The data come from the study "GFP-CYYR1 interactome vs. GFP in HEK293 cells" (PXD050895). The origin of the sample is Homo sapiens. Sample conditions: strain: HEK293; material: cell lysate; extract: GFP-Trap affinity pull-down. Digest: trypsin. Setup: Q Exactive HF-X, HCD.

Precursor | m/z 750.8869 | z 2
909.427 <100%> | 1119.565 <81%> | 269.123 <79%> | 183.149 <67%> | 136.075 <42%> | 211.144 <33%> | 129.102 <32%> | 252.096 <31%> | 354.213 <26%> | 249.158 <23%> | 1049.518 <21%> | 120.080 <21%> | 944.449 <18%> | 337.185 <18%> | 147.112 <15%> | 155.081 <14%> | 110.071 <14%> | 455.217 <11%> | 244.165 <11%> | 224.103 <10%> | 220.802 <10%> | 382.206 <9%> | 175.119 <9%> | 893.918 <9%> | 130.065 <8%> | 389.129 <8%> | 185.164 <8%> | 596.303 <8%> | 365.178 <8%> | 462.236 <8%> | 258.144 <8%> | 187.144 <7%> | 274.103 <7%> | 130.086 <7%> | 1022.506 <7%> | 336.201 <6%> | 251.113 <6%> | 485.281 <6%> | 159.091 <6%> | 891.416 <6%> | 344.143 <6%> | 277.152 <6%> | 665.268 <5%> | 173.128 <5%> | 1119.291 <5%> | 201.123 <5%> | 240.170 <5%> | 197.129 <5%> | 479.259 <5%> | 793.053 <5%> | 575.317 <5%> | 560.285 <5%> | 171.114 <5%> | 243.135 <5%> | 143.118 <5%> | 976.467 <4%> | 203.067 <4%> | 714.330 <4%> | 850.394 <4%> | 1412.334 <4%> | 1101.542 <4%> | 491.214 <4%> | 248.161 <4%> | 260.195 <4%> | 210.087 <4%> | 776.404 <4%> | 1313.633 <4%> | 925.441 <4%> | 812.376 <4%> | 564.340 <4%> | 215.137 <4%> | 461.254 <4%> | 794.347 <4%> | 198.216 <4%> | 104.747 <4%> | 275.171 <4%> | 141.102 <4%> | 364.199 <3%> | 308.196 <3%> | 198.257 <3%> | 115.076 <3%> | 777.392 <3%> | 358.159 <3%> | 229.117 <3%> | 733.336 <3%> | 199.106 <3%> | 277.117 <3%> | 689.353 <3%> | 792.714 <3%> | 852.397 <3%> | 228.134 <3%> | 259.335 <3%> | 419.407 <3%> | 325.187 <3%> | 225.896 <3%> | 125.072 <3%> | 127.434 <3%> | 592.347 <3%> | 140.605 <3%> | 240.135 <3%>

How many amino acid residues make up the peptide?
It contains 15 residues.

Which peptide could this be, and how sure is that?
1) NGPLPIPSEGSGFTK, 0.99

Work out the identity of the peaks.
Imm-F	120.080
y1-18	129.102
y1-17	130.086
y1	147.112
int(GP)	155.081
int(PL-28)	183.149
int(PL)	211.144
y2	248.161
b3-18	251.113
b3-17	252.096
b3	269.123
int(SEG)	274.103
int(PLP)	308.196
a4	354.213
b4-18	364.199
b4-17	365.178
b4	382.206
y9^2+	455.217
b5-17	462.236
b5	479.259
y11^2+	560.285
b6-17	575.317
b6	592.347
y6	596.303
y8	812.376
y9-18	891.416
y9	909.427
y10	1022.506
b11	1049.518
y11	1119.565

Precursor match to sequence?
Expected m/z 750.8883; deviation -1.8 ppm.

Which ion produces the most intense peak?
m/z 909.427 is labelled y9, which refers to the last 9 residues (PSEGSGFTK), charge 1+.